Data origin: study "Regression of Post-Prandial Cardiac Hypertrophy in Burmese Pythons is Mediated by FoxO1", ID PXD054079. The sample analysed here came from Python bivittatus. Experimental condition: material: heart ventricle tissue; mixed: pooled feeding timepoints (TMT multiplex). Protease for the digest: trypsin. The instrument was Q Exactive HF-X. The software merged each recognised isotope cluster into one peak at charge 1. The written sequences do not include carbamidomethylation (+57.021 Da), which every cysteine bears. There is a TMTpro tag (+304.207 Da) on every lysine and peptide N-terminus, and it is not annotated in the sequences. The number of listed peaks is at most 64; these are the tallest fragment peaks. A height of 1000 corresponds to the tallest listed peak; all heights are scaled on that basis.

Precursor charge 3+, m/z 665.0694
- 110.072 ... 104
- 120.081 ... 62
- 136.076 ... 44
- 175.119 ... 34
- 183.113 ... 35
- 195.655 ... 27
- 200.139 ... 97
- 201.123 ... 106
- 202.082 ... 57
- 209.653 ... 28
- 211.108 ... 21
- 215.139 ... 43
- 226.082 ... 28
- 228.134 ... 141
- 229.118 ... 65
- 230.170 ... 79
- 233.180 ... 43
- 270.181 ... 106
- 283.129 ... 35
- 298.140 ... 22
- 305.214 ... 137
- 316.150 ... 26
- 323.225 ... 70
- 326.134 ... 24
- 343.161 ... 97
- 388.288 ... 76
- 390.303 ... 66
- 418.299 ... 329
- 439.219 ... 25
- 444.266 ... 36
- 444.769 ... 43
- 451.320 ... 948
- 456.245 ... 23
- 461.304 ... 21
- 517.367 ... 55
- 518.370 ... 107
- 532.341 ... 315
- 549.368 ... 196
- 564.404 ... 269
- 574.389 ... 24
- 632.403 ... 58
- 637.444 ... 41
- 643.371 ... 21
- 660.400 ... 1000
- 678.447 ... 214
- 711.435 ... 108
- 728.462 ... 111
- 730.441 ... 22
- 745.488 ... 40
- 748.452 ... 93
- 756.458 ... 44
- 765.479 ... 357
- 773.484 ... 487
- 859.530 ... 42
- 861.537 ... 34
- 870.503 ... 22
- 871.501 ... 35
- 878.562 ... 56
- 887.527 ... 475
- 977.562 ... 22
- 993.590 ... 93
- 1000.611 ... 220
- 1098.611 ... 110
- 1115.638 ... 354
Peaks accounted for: y1 +K at 451.320, y2 +I at 564.404, y3 +N at 678.447, y4 +S at 765.479, y5 +I at 878.562, y6 +D at 993.590, b1 +L at 418.299, b2 +N at 532.341, b3 +Q at 660.400, b4 +L at 773.484, b5 +N at 887.527, b6 +I at 1000.611, b7 +D at 1115.638, y4-NH3 at 748.452, y5-NH3 at 861.537, b3-NH3 at 643.371, b4-NH3 at 756.458, b5-NH3 at 870.503, b7-NH3 at 1098.611, a1 at 390.303, a3 at 632.403, a4 at 745.488, a5 at 859.530, internal IS-H2O at 183.113, internal LN-CO at 200.139, internal IS at 201.123, internal SN at 202.082, internal LN at 228.134, internal ID at 229.118, internal DIS-H2O at 298.140, internal DIS at 316.150, internal NID at 343.161, internal LNID at 456.245, tag ion at 305.214
Top hit: LNQLNIDISNIK
Match probability: 99%
Modified residues: only the fixed ones
Elemental formula: C76[13C]14H155N19[15N]4O26
Monoisotopic mass: 1992.1865 Da
Error: -0.1 ppm
Protein: glycerol kinase (GK, A0A9F5MTR4)
Protein positions: 73-84
Order not fixed by the main ion series: none